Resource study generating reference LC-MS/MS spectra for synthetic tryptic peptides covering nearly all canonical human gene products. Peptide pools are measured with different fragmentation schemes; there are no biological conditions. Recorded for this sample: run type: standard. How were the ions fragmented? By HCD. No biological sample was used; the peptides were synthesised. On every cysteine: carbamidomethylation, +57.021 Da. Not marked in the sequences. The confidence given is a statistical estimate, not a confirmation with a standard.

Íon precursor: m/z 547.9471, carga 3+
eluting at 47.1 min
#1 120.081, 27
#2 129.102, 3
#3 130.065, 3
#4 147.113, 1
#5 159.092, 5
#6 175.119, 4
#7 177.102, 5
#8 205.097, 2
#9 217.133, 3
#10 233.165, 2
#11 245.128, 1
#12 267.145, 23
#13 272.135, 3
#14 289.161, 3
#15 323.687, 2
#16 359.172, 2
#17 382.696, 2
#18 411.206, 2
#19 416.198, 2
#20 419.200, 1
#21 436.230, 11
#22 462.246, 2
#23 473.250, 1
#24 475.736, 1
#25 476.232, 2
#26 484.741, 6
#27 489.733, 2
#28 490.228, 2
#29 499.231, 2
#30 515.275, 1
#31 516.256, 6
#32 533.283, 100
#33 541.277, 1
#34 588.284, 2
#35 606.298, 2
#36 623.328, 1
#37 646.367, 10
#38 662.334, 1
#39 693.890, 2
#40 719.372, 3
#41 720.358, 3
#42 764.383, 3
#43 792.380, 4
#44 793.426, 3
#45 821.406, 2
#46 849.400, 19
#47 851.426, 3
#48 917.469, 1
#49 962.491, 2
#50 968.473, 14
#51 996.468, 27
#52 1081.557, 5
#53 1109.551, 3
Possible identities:
* GFTRGSWGFLPFNR (very strong)
Molecular formula: C78H108N22O18 | Precursor mass error: -1.0 ppm | Bonds covered: 10 of 13 | Stretches of unproven order: G1-F2, T3-R4, G5-S6
Ion assignments: 120.081 = Imm-F, 159.092 = Imm-W, 175.119 = y1, 177.102 = a2, 205.097 = b2, 217.133 = int. PF-CO, 245.128 = int. PF, 267.145 = y4²⁺, 272.135 = y2-NH3, 289.161 = y2, 323.687 = y5²⁺, 359.172 = int. PFN, 416.198 = b8-H2O²⁺, 419.200 = y3-NH3, 436.230 = y3, 462.246 = b4, 489.733 = b9-H2O²⁺, 490.228 = b9-NH3²⁺, 515.275 = y4-H2O, 516.256 = y4-NH3, 533.283 = y4, 588.284 = b6-H2O, 606.298 = b6, 646.367 = y5, 719.372 = y12²⁺, 764.383 = a7, 792.380 = b7, 821.406 = a8, 849.400 = b8, 968.473 = a9, 996.468 = b9, 1081.557 = a10, 1109.551 = b10